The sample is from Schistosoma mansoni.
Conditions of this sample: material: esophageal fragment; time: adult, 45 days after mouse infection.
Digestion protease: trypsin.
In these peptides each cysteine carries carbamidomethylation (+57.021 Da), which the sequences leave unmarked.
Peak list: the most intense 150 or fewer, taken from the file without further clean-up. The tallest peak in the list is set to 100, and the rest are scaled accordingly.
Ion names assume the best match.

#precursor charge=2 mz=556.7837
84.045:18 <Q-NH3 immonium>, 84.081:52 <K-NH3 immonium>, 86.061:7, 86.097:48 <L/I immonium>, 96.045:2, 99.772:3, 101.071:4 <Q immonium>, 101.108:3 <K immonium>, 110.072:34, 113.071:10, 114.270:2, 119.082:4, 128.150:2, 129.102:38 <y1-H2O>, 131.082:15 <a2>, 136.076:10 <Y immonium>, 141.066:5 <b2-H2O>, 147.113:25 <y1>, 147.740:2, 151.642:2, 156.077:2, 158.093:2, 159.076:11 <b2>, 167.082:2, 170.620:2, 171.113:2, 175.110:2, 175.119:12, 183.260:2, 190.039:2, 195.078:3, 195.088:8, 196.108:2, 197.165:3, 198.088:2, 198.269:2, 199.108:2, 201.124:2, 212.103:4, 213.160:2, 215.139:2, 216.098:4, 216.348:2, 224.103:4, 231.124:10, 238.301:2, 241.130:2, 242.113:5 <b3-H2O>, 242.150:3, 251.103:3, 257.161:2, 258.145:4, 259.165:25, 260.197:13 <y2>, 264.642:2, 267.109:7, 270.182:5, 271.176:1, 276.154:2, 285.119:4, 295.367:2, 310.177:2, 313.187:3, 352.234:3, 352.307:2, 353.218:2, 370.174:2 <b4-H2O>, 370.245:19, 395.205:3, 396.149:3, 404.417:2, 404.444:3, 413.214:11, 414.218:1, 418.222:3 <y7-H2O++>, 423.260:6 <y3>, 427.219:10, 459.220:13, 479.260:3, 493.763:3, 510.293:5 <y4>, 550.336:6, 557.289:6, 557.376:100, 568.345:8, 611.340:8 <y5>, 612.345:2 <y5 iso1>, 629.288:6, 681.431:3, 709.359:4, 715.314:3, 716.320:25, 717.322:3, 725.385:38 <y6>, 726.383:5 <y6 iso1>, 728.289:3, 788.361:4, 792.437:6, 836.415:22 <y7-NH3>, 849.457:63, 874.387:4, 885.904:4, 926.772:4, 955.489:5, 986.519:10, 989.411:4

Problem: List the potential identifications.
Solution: GTTQNTSYLK (99%)